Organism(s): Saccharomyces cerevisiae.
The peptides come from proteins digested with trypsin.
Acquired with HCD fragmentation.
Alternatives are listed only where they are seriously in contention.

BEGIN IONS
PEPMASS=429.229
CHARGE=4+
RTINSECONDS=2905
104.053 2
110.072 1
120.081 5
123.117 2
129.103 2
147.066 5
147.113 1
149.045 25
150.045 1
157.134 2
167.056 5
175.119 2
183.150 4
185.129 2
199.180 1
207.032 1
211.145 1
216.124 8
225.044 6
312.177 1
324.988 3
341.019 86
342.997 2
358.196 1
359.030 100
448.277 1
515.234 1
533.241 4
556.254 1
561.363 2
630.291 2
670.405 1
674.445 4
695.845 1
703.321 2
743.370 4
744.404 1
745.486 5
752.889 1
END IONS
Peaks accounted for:
mz,ion
175.119,y1
312.177,y2
556.254,y4
703.321,y5
695.845,y11++
211.145,b2
743.370,y12-H2O++
183.150,a2
104.053,Imm-M
110.072,Imm-H
120.081,Imm-F
Assignment: PIIVRPGFMFDEHR, moderate
Observed mass: 1712.887 Da